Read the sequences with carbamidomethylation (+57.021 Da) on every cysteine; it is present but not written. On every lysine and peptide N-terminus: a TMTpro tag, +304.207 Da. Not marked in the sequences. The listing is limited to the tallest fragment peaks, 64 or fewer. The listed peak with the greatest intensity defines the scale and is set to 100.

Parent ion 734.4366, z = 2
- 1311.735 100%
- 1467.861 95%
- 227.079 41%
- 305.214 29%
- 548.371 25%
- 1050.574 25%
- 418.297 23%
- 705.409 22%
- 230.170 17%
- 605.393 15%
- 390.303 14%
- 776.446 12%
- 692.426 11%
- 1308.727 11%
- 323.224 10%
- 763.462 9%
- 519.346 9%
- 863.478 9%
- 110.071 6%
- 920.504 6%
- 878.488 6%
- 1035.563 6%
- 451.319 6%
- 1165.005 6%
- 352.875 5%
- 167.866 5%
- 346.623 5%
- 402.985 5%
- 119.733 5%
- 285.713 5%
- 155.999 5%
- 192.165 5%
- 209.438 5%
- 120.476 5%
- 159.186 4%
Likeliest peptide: ITADASGPK
Confidence: 99%
PTMs: only the fixed ones; Chemical formula: C52[13C]14H112N12[15N]4O20; Calculated monoisotopic mass: 1466.8590 Da; Backbone bonds with an ion: 8 of 8; Residues whose order the peaks leave open: none
Fragment annotation: 305.214 -> cleaved tag, 390.303 -> a_1, 418.297 -> b_1, 451.319 -> y_1, 519.346 -> b_2, 548.371 -> y_2, 605.393 -> y_3, 692.426 -> y_4, 705.409 -> b_4, 763.462 -> y_5, 776.446 -> b_5, 863.478 -> b_6, 878.488 -> y_6, 920.504 -> b_7, 1050.574 -> y_8, 1467.861 -> precursor

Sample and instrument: Protease: trypsin. MS/MS acquired on Orbitrap Exploris 480. Note that fragments of known charge are reported as if singly charged.